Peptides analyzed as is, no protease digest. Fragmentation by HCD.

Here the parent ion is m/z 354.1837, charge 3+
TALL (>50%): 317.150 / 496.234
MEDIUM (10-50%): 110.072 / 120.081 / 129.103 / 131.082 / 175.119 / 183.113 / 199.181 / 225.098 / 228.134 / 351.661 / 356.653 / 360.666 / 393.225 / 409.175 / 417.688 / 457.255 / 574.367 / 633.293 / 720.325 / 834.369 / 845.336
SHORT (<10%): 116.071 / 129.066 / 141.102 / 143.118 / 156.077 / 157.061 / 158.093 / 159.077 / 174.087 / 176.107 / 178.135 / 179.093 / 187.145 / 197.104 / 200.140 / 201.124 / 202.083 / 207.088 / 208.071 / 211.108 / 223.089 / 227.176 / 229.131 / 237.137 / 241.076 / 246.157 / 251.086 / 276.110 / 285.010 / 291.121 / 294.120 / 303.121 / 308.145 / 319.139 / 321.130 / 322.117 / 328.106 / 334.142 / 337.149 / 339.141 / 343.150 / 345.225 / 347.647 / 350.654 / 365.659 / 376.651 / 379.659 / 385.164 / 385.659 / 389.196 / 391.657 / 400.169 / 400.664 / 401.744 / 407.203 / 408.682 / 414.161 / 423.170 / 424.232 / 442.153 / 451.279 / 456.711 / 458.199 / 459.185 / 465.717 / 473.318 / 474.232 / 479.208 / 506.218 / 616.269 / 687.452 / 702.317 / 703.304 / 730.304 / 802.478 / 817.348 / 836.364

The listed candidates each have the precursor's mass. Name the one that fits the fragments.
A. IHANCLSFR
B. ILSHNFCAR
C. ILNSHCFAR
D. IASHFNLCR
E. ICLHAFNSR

Option: C; peptide: ILNSHCFAR.

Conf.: 99%
Labelled peaks:
m/z 496.234: y4
m/z 317.150: y5++
m/z 720.325: y6
m/z 633.293: y5
m/z 110.072: immonium H
m/z 199.181: a2
m/z 175.119: y1
m/z 360.666: y6++
m/z 393.225: y3
m/z 834.369: y7
m/z 417.688: y7++
m/z 120.081: immonium F
m/z 225.098: int(SH)
m/z 409.175: y7-NH3++
m/z 351.661: y6-H2O++
m/z 228.134: int(LN)
m/z 246.157: y2
m/z 174.087: int(NS-CO)
m/z 229.131: y2-NH3
m/z 241.076: int(HC)
m/z 408.682: y7-H2O++
m/z 465.717: y8-NH3++
m/z 474.232: y8++
m/z 197.104: int(SH-CO)
m/z 817.348: y7-NH3
m/z 158.093: y1-NH3
m/z 479.208: y4-NH3
m/z 702.317: y6-H2O
m/z 328.106: int(SHC)
m/z 703.304: y6-NH3
m/z 616.269: y5-NH3
m/z 227.176: b2
m/z 339.141: int(NSH)
m/z 200.140: int(LN-CO)
m/z 202.083: int(NS)
m/z 207.088: int(SH-H2O)
m/z 251.086: int(CF)
m/z 321.130: int(NSH-H2O)
m/z 223.089: int(CF-CO)
m/z 442.153: int(NSHC)
m/z 459.185: int(HCFA)